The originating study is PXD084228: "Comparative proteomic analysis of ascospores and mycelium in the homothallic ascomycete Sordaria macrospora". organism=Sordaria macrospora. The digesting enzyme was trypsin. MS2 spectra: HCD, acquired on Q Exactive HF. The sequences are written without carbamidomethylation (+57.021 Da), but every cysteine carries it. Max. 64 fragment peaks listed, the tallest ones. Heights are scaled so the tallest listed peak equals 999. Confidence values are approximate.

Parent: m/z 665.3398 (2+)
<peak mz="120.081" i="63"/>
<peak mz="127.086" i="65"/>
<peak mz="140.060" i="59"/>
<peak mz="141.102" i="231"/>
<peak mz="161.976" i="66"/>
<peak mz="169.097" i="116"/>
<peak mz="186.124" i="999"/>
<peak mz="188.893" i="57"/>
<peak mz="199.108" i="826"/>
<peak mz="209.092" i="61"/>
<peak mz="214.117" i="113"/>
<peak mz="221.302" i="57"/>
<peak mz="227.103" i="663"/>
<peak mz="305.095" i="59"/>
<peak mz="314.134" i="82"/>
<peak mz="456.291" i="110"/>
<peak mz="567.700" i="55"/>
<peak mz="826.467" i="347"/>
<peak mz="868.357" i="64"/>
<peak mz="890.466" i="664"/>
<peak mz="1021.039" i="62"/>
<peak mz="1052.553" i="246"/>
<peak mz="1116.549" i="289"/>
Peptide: NVPEPTDLM(ox)AVK
Est. probability: 0.60
Next best: nothing close
Peak assignments:
186.124,a2
214.117,b2
314.134,internal PTD
826.467,y8-CH4SO
890.466,y8
1116.549,y10